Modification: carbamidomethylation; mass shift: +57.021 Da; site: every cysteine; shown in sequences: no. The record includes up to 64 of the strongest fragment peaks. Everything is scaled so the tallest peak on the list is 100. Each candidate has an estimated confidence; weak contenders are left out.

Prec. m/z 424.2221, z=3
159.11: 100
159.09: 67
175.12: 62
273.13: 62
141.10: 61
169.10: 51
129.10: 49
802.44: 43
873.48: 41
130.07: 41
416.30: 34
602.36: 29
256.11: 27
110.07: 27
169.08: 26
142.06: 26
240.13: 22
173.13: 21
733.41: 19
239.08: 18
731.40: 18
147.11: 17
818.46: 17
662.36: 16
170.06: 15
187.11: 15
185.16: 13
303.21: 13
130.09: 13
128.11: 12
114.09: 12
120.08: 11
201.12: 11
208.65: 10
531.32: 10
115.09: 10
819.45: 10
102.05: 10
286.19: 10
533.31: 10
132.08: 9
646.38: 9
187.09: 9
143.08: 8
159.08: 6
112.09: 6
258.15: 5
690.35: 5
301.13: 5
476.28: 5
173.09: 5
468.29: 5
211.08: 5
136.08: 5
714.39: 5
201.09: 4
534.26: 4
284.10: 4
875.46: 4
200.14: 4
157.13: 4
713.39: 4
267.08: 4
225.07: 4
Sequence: NWPAAEADLKR (secure, 98%)
Formula: C56H87N17O17 | Monoisotopic mass: 1269.6466 Da | Bonds covered: 9 of 10 | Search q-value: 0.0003 | Source protein: Tetratricopeptide repeat-containing protein (SAMN04488557_2848, A0A1I7NQG7) | Measured neutral mass: 1269.644 Da | Residues whose order the peaks leave open: N1-W2
Peak assignments: 175.12 (y1+ +R), 303.21 (y2+ +K), 416.30 (y3+ +L), 208.65 (y3++), 531.32 (y4+ +D), 602.36 (y5+ +A), 731.40 (y6+ +E), 802.44 (y7+ +A), 873.48 (y8+ +A), 301.13 (b2+ +NW), 286.19 (y2-NH3+), 200.14 (y3-NH3++), 713.39 (y6-H2O+), 284.10 (b2-NH3+), 273.13 (a2+), 240.13 (internal-PAA), 102.05 (E immonium), 112.09 (R-NH3 immonium), 159.09 (W immonium)

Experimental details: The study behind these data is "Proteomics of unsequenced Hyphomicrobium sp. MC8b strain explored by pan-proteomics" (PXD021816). Sample species: Hyphomicrobium sp. MC8b. Cell pellets lysed in LDS buffer with bead beating; short SDS-PAGE, single gel band in-gel trypsin digestion; nanoLC C18 90-min gradient on Q Exactive HF, Top20 data-dependent HCD, label-free quantification. Sample conditions: strain: MC8b; material: cells; medium: mineral minimal medium; time: exponential phase; genome: PRJEB40967. The peptides come from proteins digested with trypsin. Mass spectrometer used: Q Exactive HF.